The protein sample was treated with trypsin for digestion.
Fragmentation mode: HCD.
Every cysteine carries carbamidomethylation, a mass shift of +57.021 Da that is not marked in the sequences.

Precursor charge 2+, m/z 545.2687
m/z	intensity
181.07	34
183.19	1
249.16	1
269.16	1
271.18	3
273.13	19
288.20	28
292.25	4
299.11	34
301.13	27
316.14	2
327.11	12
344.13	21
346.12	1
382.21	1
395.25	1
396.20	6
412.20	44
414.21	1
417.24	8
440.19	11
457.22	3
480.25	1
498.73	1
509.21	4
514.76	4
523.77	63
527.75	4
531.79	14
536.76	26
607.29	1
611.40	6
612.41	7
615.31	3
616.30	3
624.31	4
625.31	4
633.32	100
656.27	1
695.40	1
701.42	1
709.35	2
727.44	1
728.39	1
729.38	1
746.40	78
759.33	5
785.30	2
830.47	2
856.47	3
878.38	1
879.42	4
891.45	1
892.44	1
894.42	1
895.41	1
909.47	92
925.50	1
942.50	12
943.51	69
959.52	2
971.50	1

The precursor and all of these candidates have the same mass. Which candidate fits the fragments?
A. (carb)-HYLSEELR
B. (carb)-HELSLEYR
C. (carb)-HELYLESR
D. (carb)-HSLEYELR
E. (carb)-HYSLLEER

(carb)-HYLSEELR (A). The b and y ion matches total 8 for A, 2 for B, 2 for C, 5 for D and 4 for E.

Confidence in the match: confident, 99%
Annotation: 633.32 = y_5, 909.47 = y_7, 746.40 = y_6, 181.07 = b_1, 288.20 = y_2, 536.76 = precursor-NH3(2+), 344.13 = b_2, 417.24 = y_3, 457.22 = b_3, 615.31 = y_5-H2O, 616.30 = y_5-NH3, 271.18 = y_2-NH3, 316.14 = a_2, 728.39 = y_6-H2O, 892.44 = y_7-NH3, 346.12 = int(SEE), 891.45 = y_7-H2O